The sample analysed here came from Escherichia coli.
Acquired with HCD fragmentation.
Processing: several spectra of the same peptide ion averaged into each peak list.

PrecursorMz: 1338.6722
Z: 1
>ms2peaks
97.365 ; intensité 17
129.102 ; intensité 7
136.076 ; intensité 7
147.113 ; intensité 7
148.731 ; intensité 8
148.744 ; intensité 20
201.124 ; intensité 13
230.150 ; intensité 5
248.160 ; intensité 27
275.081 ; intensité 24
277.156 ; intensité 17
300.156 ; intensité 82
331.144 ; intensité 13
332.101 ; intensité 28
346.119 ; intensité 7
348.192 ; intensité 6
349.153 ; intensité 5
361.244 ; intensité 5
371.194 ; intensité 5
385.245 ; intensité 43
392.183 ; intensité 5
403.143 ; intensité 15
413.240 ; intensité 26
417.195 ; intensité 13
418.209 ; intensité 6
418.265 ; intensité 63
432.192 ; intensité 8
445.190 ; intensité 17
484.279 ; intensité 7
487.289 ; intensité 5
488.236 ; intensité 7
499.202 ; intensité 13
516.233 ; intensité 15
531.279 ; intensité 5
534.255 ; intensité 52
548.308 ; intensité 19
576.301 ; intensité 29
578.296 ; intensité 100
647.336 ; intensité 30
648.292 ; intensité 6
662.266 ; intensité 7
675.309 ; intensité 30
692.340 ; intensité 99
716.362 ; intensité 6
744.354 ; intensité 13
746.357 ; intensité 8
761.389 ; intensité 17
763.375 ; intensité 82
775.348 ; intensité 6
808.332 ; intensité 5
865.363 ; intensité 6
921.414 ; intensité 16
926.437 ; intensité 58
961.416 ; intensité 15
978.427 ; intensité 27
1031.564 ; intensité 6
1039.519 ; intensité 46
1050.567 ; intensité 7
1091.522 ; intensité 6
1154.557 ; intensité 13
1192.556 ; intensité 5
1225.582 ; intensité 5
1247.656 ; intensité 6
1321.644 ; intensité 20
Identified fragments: y1 +K at 147.113; y2 +T at 248.160; y3 +I at 361.244; y4 +G at 418.265; y5 +C[Carbamidomethyl] at 578.296; y6 +N at 692.340; y7 +A at 763.375; y8 +Y at 926.437; y9 +I at 1039.519; y10 +D at 1154.557; y11 +A at 1225.582; b3 +IAD at 300.156; b4 +I at 413.240; b5 +Y at 576.301; b6 +A at 647.336; b7 +N at 761.389; b8 +C[Carbamidomethyl] at 921.414; b9 +G at 978.427; b10 +I at 1091.522; b11 +T at 1192.556; y1-H2O at 129.102; y2-H2O at 230.150; y6-NH3 at 675.309; y7-NH3 at 746.357; b7-NH3 at 744.354; b9-NH3 at 961.416; a4 at 385.245; a5 at 548.308; precursor-NH3 at 1321.644; internal NC[Carbamidomethyl] at 275.081; internal IY at 277.156; internal C[Carbamidomethyl]GI at 331.144; internal NC[Carbamidomethyl]G at 332.101; internal ANC[Carbamidomethyl] at 346.119; internal IYA at 348.192; internal YAN at 349.153; internal DIY at 392.183; internal ANC[Carbamidomethyl]G at 403.143; internal C[Carbamidomethyl]GIT at 432.192; internal NC[Carbamidomethyl]GI at 445.190; imm. Y at 136.076
Putative peptide: IADIYANC[Carbamidomethyl]GITK, probability 0.99
Molecular formula: C58H95N15O19S
Cleavages seen: 11 of 11
From protein: Phosphopentomutase (deoB, P0A6K6)
Residues: 260-271
Protein's organism: Escherichia coli
Order not fixed by the main ion series: none